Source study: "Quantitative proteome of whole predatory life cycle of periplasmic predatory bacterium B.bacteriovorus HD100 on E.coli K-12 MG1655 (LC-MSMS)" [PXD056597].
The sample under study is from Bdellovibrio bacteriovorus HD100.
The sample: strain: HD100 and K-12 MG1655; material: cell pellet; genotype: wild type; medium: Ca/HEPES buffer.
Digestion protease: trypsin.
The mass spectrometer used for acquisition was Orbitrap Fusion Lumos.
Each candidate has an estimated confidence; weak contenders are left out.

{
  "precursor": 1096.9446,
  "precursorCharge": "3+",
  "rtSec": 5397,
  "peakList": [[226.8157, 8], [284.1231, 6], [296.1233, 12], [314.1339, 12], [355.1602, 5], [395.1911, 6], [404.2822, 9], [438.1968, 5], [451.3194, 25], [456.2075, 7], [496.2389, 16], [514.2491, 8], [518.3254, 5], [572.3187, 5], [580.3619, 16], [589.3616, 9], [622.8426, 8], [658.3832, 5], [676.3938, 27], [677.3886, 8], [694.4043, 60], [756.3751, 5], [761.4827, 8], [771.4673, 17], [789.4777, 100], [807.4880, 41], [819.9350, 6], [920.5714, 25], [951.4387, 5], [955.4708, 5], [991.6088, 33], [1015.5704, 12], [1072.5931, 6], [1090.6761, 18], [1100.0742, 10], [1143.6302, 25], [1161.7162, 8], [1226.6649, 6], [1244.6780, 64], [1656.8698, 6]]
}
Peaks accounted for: [(451.3194, "y1 +K(tmtpro)"), (580.3619, "y2 +E"), (694.4043, "y3 +N"), (807.4880, "y4 +I"), (920.5714, "y5 +L"), (991.6088, "y6 +A"), (1090.6761, "y7 +V"), (1161.7162, "y8 +A"), (404.2822, "b1 +(tmtpro)-V"), (518.3254, "b2 +N"), (589.3616, "b3 +A"), (676.3938, "b4 +S"), (789.4777, "b5 +L"), (1015.5704, "b7 +PE"), (1072.5931, "b8 +G"), (1143.6302, "b9 +A"), (1244.6780, "b10 +T"), (1656.8698, "b14"), (658.3832, "b4-H2O"), (771.4673, "b5-H2O"), (1226.6649, "b10-H2O"), (761.4827, "a5"), (284.1231, "internal PEG"), (296.1233, "internal TPD-H2O"), (314.1339, "internal TPD"), (355.1602, "internal PEGA"), (456.2075, "internal PEGAT"), (514.2491, "internal PDTVT")]
Match: (tmtpro)-VNASLPEGATPDTVTLEQAVALINEK(tmtpro)
Estimated confidence: confident, 99%
Molecular formula: C132[13C]14H244N32[15N]4O48
Error: +0.3 ppm
Backbone bonds with an ion: 18 of 25
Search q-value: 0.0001
Source protein: DNA topoisomerase 1 (topA, Q6MP96)
Position in protein: 823-848
Order not shown by the fragments: P6-E7, P11-V14, T15-Q18